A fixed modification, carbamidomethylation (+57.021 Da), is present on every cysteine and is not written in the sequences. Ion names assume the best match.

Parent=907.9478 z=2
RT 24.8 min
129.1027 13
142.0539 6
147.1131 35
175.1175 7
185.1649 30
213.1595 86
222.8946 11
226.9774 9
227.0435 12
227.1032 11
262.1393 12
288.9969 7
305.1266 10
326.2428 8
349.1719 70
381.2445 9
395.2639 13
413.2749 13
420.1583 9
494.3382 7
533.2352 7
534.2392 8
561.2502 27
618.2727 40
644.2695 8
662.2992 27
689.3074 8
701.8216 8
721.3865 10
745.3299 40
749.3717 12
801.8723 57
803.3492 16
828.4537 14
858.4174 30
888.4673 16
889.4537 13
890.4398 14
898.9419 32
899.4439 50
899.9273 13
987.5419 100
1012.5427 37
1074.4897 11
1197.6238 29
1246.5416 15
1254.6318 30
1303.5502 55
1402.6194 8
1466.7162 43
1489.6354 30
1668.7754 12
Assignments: y(1) +K at 147.1131; y(2) +D at 262.1393; y(3) +S at 349.1719; y(5) +PD at 561.2502; y(6) +G at 618.2727; y(7) +A at 689.3074; y(8) +N at 803.3492; y(10) +RD at 1074.4897; y(12) +GD at 1246.5416; y(13) +G at 1303.5502; y(14) +V at 1402.6194; y(14)^2 at 701.8216; y(15) +S at 1489.6354; y(15)^2 at 745.3299; y(16)^2 +L at 801.8723; y(17)^2 +L at 858.4174; b(2) +VL at 213.1595; b(3) +L at 326.2428; b(4) +S at 413.2749; b(10) at 1012.5427; b(12) +NA at 1197.6238; b(13) +G at 1254.6318; b(15) +PD at 1466.7162; b(17) +SD at 1668.7754; y(1)-18 at 129.1027; b(4)-18 at 395.2639; b(5)-18 at 494.3382; a(2) at 185.1649; p-18^2 at 898.9419; p-17^2 at 899.4439
Sequence: VLLSVGGDRDNAGPDSDK (0.99)
Elemental formula: C74H123N23O30
Intensity explained: 72%
Bonds covered: 14 of 17
Neutral mass: 1813.881 Da

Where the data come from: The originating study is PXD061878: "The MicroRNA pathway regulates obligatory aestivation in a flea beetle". Source species: Psylliodes chrysocephalus. Enzymatic digestion was performed using trypsin. Fragment spectra were generated by HCD and measured on Q Exactive.